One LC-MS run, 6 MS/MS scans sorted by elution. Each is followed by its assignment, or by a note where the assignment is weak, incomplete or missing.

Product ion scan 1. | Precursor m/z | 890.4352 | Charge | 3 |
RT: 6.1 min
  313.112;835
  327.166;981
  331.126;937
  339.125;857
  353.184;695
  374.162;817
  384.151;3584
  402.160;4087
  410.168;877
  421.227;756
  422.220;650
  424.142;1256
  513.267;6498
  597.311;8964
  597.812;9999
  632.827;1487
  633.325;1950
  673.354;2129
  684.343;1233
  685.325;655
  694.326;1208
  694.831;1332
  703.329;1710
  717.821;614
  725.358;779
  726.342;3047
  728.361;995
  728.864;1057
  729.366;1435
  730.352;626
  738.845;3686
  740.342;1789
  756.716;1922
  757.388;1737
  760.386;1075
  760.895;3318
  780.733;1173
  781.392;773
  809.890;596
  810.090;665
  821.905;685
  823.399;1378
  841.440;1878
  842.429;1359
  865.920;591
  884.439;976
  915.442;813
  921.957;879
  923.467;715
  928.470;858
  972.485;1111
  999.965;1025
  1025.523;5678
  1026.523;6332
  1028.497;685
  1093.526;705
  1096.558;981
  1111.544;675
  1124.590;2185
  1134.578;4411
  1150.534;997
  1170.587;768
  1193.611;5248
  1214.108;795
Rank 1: no reliable match
Precursor neutral mass: 2668.284 Da

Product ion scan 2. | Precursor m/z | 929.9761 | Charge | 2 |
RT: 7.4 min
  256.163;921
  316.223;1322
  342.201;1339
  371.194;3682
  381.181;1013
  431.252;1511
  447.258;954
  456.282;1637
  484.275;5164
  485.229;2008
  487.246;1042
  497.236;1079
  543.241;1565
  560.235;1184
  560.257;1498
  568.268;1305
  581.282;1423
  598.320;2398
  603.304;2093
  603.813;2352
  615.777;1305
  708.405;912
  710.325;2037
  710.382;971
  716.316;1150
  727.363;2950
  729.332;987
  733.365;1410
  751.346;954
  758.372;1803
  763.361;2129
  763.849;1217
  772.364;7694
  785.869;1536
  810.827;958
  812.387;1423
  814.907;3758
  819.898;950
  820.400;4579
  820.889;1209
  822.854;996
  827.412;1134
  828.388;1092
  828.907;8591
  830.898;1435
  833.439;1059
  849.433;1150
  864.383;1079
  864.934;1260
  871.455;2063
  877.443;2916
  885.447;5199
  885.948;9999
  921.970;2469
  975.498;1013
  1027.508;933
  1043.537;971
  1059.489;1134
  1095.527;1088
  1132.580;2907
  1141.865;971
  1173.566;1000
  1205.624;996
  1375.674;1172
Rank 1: IAADLNEDGKVNSTDLLA [99%]
Explained intensity: 56%
Bonds covered: 11 of 17
Source protein: Beta-xylanase (Cthe_1838, A3DGI0)
Location: 593-610
Precursor neutral mass: 1857.938 Da
Order taken from the database: I1-A3, D8-K10, N12-T14
Fragment ions: b17²⁺ isotope = 885.948, b16²⁺ = 828.907, b15²⁺ = 772.364, b17²⁺ = 885.447, b5 = 484.275, b16-NH3²⁺ = 820.400, b4 = 371.194, b7 = 727.363, y11 = 1132.580, b6 = 598.320, b15-H2O²⁺ = 763.361, b7-NH3 = 710.325, a5 = 456.282, y4 = 431.252, b6-NH3 = 581.282, y7 = 733.365, DLL internal = 342.201, y3 = 316.223, b15-NH3²⁺ = 763.849, y13 = 1375.674, b16-H2O²⁺ = 819.898, b10 = 1027.508, b3 = 256.163

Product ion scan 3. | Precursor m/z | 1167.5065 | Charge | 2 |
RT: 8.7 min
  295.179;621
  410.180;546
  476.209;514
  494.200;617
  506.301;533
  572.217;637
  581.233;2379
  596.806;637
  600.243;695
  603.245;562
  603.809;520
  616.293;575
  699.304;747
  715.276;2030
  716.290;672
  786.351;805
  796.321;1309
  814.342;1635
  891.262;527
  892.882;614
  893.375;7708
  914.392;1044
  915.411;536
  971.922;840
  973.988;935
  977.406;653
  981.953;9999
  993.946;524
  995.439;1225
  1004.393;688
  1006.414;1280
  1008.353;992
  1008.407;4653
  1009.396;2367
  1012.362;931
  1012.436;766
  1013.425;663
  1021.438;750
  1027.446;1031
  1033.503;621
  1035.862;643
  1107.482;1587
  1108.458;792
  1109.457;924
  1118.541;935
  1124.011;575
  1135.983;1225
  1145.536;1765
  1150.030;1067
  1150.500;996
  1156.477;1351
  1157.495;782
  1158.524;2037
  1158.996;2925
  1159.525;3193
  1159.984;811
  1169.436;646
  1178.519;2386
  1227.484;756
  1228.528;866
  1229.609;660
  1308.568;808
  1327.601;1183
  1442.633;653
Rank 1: FYAW[+31.9898]DVVNEAVDPNTSDGM[+15.9949]R [85%]
Explained intensity: 38%
Bonds covered: 12 of 19
Source protein: Beta-xylanase (Cthe_1838, A3DGI0)
Location: 344-363
Precursor neutral mass: 2332.998 Da
Order taken from the database: F1-Y2, A3-W4, V7-N8, N14-T15, D17-R20
Fragment ions: y8 = 893.375, y9 = 1008.407, p-NH3²⁺ = 1158.996, y11 = 1178.519, y5 = 581.233, b5 = 715.276, b6 = 814.342, y10 = 1107.482, b9 = 1156.477, y7 = 796.321, b8 = 1027.446, b11-H2O = 1308.568, y18²⁺ = 1012.436, b4 = 600.243, y4 = 494.200

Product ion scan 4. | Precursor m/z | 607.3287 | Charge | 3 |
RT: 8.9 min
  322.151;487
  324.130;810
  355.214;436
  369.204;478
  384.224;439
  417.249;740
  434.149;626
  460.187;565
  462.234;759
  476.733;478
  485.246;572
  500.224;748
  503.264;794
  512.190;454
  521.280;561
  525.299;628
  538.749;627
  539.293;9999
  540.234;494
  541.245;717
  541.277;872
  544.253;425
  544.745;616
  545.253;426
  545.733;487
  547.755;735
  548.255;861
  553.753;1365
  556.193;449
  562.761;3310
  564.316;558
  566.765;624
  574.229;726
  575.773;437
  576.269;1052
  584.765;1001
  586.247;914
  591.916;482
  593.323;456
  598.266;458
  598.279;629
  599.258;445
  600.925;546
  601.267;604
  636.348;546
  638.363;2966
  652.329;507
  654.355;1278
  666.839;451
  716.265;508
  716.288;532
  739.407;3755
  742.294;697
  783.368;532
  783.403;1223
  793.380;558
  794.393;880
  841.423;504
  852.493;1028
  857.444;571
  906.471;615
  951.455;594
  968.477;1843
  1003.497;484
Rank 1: GT[-18.0106]WTLLEGQLTVPSHAK [50%]; else GTWT[-18.0106]LLEGQLTVPSHAK [35%]
Too few site-determining ions to place the modification firmly.
Source protein: Beta-xylanase (Cthe_1838, A3DGI0)
Location: 139-155
Precursor neutral mass: 1818.964 Da
Fragment ions under the best match: y5 = 539.293, y7 = 739.407, y6 = 638.363, b9 = 968.477, b6 = 654.355, b7 = 783.403, y8 = 852.493, b5 = 541.277, b9-NH3 = 951.455, y5-H2O = 521.280, b6-H2O = 636.348, PSH internal = 322.151, y3 = 355.214

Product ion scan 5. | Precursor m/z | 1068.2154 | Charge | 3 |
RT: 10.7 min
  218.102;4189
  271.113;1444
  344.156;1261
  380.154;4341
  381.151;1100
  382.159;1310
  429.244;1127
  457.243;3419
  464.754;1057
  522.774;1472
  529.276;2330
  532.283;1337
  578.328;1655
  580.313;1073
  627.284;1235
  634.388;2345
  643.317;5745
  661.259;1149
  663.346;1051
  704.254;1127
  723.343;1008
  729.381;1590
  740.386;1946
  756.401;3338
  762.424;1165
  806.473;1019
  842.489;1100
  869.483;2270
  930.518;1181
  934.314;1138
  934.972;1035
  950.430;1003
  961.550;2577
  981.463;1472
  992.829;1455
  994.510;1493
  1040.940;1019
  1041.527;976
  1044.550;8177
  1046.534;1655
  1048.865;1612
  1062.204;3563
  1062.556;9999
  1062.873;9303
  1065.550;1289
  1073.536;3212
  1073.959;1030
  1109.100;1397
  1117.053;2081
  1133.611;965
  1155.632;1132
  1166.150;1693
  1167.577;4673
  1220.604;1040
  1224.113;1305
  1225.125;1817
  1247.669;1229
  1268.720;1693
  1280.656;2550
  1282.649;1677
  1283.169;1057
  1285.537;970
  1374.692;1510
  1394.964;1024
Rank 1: no peptide assigned
Precursor neutral mass: 3201.624 Da

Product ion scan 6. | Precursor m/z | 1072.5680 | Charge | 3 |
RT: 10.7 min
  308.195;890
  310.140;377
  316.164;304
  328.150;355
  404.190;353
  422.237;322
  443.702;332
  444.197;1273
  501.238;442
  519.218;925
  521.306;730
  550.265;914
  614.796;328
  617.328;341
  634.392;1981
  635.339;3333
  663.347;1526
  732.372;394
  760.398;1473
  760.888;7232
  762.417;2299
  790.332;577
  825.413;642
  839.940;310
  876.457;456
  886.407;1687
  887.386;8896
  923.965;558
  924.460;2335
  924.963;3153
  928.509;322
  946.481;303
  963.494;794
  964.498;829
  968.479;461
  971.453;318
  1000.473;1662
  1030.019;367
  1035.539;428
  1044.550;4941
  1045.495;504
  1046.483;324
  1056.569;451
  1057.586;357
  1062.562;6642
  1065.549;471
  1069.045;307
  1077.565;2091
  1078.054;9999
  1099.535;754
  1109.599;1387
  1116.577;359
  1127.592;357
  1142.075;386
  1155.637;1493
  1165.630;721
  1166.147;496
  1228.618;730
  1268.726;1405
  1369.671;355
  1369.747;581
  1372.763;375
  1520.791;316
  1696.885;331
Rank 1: PAFYAIVNSVPPLPTEPPVQVIPGDVNGDGR [90%]
Explained intensity: 40%
Bonds covered: 11 of 30
Source protein: Beta-xylanase (Cthe_1838, A3DGI0)
Location: 536-566
Precursor neutral mass: 3214.682 Da
Order taken from the database: P1-F3, Y4-A5, P11-L13, P14-E16, P17-I22, P23-N27, G28-R31
Fragment ions: b10 = 1062.562, b10-H2O = 1044.550, PPLPTE internal = 635.339, b7 = 762.417, y21²⁺ = 1077.565, PPVQVI internal = 634.392, y9 = 886.407, b6 = 663.347, y15²⁺ = 760.398, b5 = 550.265, PPL internal = 308.195, b9 isotope = 964.498, b9 = 963.494, PPVQV internal = 521.306, b13 = 1369.747, y18²⁺ = 923.965, b8 = 876.457, PTE-H2O internal = 310.140, PTE internal = 328.150, y4 = 404.190, y9²⁺ = 443.702, b16 = 1696.885, PPVQ internal = 422.237, y21-NH3²⁺ = 1069.045, b3 = 316.164, b9-NH3 = 946.481

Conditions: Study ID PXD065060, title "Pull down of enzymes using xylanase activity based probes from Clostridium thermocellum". The biological material was derived from Acetivibrio thermocellus DSM 2360. Sample conditions: strain: DSM 2360; material: secretome; medium: MTC medium with cellobiose. Protease for the digest: trypsin. The experiment used timsTOF HT as its mass spectrometer.